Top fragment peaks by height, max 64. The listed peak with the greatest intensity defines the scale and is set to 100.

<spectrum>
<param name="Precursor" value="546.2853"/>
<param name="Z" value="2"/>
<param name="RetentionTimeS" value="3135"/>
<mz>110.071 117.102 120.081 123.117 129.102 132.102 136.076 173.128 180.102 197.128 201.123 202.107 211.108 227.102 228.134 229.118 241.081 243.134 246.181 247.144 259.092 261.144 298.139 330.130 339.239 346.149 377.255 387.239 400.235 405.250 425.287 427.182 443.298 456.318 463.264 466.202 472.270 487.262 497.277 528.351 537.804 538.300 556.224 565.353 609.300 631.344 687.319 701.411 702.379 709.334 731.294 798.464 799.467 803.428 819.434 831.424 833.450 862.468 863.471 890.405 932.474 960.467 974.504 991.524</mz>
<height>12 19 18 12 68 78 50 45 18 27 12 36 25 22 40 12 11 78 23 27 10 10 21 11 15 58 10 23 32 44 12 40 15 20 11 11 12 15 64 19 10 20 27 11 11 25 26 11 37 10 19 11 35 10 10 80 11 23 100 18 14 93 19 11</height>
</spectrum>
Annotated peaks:
* 132.102 = y1
* 136.076 = immonium Y
* 243.134 = y2-H2O
* 261.144 = y2
* 298.139 = int. PEA
* 330.130 = int. EAE
* 377.255 = a3
* 387.239 = b3-H2O
* 405.250 = b3
* 427.182 = int. PEAE
* 556.224 = int. PEAEE
* 631.344 = b5
* 687.319 = y6
* 702.379 = b6
* 803.428 = a7
* 831.424 = b7
* 932.474 = a8
* 960.467 = b8
Possible sequences:
- KLYPEAEEI (99%)
Theoretical neutral mass: 1090.5546 Da; Mass error: +1.3 ppm; Organism: Homo sapiens; Neutral mass: 1090.556 Da

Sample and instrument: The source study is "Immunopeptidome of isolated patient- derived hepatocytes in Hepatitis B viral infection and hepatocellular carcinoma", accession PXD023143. This sample is of Homo sapiens origin. Conditions of this sample: extract: HLA-I bound peptides (immunoprecipitation). Peptides analyzed as is, no protease digest. Acquired on Orbitrap Fusion Lumos with HCD.